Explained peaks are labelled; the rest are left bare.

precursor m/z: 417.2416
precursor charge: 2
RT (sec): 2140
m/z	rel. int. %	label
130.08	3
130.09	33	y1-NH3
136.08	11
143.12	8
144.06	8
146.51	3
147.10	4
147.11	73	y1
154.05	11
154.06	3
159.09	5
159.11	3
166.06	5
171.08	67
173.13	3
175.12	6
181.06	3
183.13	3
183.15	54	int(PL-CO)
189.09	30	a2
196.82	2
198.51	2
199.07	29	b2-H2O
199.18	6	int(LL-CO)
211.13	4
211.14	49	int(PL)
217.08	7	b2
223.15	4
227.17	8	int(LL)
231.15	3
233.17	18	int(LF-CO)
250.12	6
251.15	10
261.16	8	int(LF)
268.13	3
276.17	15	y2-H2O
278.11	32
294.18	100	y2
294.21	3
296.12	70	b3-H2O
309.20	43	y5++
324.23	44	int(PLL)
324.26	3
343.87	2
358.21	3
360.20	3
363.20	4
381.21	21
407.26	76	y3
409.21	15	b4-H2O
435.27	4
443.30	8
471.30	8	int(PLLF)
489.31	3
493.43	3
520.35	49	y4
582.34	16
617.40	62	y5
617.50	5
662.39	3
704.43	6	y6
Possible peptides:
* ESPLLFK	0.99
Mods: none
Elemental formula: C40H64N8O11
Intensity explained: 73%
Backbone bonds with an ion: 6 of 6
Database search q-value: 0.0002
Organism: Mus musculus

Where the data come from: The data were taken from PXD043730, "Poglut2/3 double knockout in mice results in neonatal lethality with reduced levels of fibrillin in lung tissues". Sample: Mus musculus. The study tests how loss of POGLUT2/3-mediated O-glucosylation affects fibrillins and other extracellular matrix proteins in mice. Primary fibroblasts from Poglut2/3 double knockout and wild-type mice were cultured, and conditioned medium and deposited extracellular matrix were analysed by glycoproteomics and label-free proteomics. Peptides were produced with trypsin as the protease. Precursors were fragmented using HCD; instrument: Q Exactive.